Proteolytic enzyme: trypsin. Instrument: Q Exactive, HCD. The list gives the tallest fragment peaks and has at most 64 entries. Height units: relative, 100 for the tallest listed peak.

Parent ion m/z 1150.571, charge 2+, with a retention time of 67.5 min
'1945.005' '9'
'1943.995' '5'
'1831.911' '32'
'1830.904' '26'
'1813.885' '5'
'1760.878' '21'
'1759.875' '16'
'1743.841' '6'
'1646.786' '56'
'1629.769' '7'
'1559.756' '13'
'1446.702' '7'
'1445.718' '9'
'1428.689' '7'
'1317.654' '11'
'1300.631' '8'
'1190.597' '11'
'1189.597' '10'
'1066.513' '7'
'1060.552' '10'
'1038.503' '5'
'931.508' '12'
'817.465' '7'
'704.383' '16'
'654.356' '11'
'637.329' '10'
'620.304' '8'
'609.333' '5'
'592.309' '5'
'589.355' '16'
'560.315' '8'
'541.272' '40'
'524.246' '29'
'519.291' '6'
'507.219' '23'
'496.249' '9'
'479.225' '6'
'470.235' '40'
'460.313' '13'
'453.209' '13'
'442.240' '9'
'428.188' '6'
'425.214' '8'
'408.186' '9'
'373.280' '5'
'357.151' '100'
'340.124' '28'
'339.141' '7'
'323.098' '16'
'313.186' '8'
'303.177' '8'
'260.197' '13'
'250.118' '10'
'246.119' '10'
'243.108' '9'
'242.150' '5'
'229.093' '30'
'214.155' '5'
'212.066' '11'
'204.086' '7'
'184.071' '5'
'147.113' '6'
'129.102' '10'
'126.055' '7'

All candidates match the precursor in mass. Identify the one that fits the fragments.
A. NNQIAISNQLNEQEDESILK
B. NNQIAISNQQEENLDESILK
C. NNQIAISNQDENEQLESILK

Final answer: B, NNQIAISNQQEENLDESILK. The number of matched b and y ions is 18 for A, 22 for B and 17 for C.

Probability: 99%
Identified fragments: 147.11 -> y1 +K, 260.20 -> y2 +L, 373.28 -> y3 +I, 460.31 -> y4 +S, 589.36 -> y5 +E, 704.38 -> y6 +D, 817.47 -> y7 +L, 931.51 -> y8 +N, 1060.55 -> y9 +E, 1189.60 -> y10 +E, 1317.65 -> y11 +Q, 1445.72 -> y12 +Q, 1559.76 -> y13 +N, 1646.79 -> y14 +S, 1759.88 -> y15 +I, 1830.90 -> y16 +A, 1944.00 -> y17 +I, 229.09 -> b2 +NN, 357.15 -> b3 +Q, 470.24 -> b4 +I, 541.27 -> b5 +A, 654.36 -> b6 +I, 129.10 -> y1-H2O, 1300.63 -> y11-NH3, 1428.69 -> y12-NH3, 1629.77 -> y14-NH3, 1813.89 -> y16-NH3, 212.07 -> b2-NH3, 339.14 -> b3-H2O, 340.12 -> b3-NH3, 453.21 -> b4-NH3, 524.25 -> b5-NH3, 637.33 -> b6-NH3, 442.24 -> a4, 214.16 -> int(QI-CO), 242.15 -> int(QI), 243.11 -> int(NQ), 313.19 -> int(QIA), 1190.60 -> y10 iso1, 1760.88 -> y15 iso1, 1831.91 -> y16 iso1, 1945.01 -> y17 iso1